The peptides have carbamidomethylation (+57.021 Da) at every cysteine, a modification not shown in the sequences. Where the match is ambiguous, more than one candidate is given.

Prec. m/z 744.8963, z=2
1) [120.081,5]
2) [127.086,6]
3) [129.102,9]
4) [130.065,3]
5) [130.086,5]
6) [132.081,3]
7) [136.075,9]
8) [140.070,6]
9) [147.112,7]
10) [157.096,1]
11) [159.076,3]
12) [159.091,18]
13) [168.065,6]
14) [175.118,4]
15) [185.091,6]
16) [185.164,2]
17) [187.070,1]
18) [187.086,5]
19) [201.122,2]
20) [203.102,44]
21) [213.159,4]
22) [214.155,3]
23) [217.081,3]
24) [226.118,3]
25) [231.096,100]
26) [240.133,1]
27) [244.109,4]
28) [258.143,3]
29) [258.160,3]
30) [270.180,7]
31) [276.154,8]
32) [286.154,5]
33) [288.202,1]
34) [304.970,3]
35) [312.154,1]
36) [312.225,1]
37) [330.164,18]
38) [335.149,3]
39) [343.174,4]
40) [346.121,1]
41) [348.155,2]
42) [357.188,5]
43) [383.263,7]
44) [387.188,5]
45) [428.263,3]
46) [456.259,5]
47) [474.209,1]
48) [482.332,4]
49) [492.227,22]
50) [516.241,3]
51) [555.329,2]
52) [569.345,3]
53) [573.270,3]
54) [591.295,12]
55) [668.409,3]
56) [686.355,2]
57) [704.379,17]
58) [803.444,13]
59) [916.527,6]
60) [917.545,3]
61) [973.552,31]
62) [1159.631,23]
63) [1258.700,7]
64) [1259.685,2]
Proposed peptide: TEVWGLVLVSEEK
Match probability: 99%
Close rivals: none in contention
PTMs: none; Elemental formula: C68H109N15O22; Calculated monoisotopic mass: 1487.7872 Da; Bond coverage: 10 of 12; Precursor neutral mass: 1487.778 Da; Order not shown by the fragments: T1-E2, S10-E11
Annotated peaks:
1) [120.081,5] "?"
2) [127.086,6] "?"
3) [129.102,9] "y1-H2O"
4) [130.065,3] "?"
5) [130.086,5] "y1-NH3"
6) [132.081,3] "?"
7) [136.075,9] "?"
8) [140.070,6] "?"
9) [147.112,7] "y1"
10) [157.096,1] "?"
11) [159.076,3] "?"
12) [159.091,18] "immonium W"
13) [168.065,6] "?"
14) [175.118,4] "?"
15) [185.091,6] "?"
16) [185.164,2] "int(LV-CO)"
17) [187.070,1] "?"
18) [187.086,5] "?"
19) [201.122,2] "?"
20) [203.102,44] "a2"
21) [213.159,4] "int(LV)"
22) [214.155,3] "?"
23) [217.081,3] "int(SE)"
24) [226.118,3] "?"
25) [231.096,100] "b2"
26) [240.133,1] "?"
27) [244.109,4] "int(WG)"
28) [258.143,3] "y2-H2O"
29) [258.160,3] "int(VW-CO)"
30) [270.180,7] "int(GLV)"
31) [276.154,8] "y2"
32) [286.154,5] "int(VW)"
33) [288.202,1] "?"
34) [304.970,3] "?"
35) [312.154,1] "b3-H2O"
36) [312.225,1] "int(VLV)"
37) [330.164,18] "b3"
38) [335.149,3] "?"
39) [343.174,4] "int(VWG)"
40) [346.121,1] "int(SEE)"
41) [348.155,2] "?"
42) [357.188,5] "int(WGL)"
43) [383.263,7] "int(GLVL)"
44) [387.188,5] "y3-H2O"
45) [428.263,3] "?"
46) [456.259,5] "int(VWGL)"
47) [474.209,1] "?"
48) [482.332,4] "?"
49) [492.227,22] "y4"
50) [516.241,3] "b4"
51) [555.329,2] "?"
52) [569.345,3] "?"
53) [573.270,3] "b5"
54) [591.295,12] "y5"
55) [668.409,3] "?"
56) [686.355,2] "?"
57) [704.379,17] "y6"
58) [803.444,13] "y7"
59) [916.527,6] "y8"
60) [917.545,3] "?"
61) [973.552,31] "y9"
62) [1159.631,23] "y10"
63) [1258.700,7] "y11"
64) [1259.685,2] "?"

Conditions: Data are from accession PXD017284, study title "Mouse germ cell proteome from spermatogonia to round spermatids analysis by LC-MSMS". Taxonomy: Mus musculus. Sample details: material: male germ cells; fraction: fraction 1. Digest: trypsin. Precursors were fragmented using HCD; instrument: Q Exactive HF.